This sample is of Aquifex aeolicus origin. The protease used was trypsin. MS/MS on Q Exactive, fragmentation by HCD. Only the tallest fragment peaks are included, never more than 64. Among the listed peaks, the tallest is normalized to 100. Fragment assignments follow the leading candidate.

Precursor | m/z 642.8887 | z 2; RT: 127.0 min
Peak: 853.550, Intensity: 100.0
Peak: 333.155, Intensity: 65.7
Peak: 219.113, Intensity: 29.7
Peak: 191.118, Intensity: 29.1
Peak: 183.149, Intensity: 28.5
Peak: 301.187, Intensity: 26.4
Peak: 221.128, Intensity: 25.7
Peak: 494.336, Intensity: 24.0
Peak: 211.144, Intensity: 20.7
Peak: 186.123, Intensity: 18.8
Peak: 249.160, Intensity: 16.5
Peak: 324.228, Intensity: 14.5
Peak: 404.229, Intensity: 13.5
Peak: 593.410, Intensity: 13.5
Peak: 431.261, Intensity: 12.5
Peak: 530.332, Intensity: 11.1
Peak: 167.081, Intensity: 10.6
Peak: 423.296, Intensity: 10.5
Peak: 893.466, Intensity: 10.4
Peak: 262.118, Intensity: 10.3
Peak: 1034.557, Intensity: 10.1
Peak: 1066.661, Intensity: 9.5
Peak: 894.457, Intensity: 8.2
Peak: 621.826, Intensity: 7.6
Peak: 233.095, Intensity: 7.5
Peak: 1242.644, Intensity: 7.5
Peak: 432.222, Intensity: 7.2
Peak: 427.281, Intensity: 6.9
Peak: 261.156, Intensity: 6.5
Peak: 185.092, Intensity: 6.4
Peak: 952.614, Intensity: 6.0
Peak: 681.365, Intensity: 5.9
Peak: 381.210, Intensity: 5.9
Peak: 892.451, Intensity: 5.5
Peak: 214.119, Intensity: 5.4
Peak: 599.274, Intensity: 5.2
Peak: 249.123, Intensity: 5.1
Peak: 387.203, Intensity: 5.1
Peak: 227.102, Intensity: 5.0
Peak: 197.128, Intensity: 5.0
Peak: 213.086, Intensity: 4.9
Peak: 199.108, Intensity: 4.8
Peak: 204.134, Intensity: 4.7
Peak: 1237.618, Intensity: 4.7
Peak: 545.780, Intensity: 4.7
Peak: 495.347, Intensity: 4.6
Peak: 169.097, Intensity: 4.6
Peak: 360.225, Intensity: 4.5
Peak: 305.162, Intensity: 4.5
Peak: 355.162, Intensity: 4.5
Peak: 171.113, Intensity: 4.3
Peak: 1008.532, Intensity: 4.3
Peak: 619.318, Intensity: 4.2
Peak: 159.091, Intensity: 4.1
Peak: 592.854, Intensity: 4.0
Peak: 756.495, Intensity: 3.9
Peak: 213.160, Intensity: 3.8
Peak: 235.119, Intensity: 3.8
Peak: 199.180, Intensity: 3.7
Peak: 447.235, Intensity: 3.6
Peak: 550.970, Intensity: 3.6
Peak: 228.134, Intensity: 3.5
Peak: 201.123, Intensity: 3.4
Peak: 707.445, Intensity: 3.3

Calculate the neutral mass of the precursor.
1283.763 Da [(m/z − 1.00728) × 2].

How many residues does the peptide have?
12 amino acid residues.

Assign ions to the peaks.
internal-VA 171.113; internal-PI-CO 183.149; internal-NV-CO 186.123; a2 191.118; internal-VP 197.128; internal-PI 211.144; internal-IV 213.160; internal-NV 214.119; b2 219.113; y2 261.156; internal-FN 262.118; a3 305.162; internal-PII 324.228; b3 333.155; y3 360.225; a4 404.229; internal-VPII 423.296; y8++ 427.281; y4 431.261; b4 432.222; internal-PIIVA 494.336; y5 530.332; y7 756.495; y8 853.550; y9 952.614; y10 1066.661

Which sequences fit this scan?
#1 AFNVPIIVAVNK - 0.99

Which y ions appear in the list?
y2, y3, y4, y5, y7, y8, y9 and y10.

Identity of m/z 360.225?
The identity of the m/z 360.225 peak is y3: the last 3 residues (VNK), charge 1+.

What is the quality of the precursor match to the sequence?
From the calculated m/z, 642.8874, an error of +2.1 ppm follows.

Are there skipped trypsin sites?
No, none.